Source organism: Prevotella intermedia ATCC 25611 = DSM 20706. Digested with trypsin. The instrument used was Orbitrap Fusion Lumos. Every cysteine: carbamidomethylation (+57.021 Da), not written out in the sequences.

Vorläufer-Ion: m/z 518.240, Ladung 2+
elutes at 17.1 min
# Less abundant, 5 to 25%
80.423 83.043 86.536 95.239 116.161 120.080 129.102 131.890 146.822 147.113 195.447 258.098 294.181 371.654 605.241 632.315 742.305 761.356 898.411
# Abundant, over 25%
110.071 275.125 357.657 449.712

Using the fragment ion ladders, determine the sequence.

Precursor m/z 518.240 at 2+ works out to 1034.465 Da neutral mass.

y series, reading in from the C-terminus, initial value water plus a proton (19.018):
y1 147.113: +128.095 = K
y2 294.181: +147.068 = F
y? 632.315: +338.134 = a gap of unknown composition
y? 761.356: +129.041 = E
y? 898.411: +137.055 = H
The whole peptide (MH+) lies 137.06 above the last y ion, matching H

b ladder from the N-terminus, baseline proton = 1.007:
b2 275.125: +274.118 = possibly H + H
b? 605.241: +330.116 = a gap of unknown composition
b? 742.305: +137.064 = H
Final b -> MH+ less water: 275.16 = possibly F + K (order not shown)

Across the two ladders, b 605.241 to the complement of y 632.315: 201.08 = possibly N + S (order not shown)

Partial sequence: HHE[gap 201.08]HFK.

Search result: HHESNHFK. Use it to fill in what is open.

201.08 = SN (calculated 201.075)
Total: 1034.468 Da calculated, 1034.465 Da from the precursor.

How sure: 0.99
What each peak is:
147.113	y1
294.181	y2
632.315	y5
761.356	y6
898.411	y7
449.712	y7^2
275.125	b2
605.241	b5
742.305	b6
371.654	b6^2
129.102	y1-H2O
110.071	H immonium
120.080	F immonium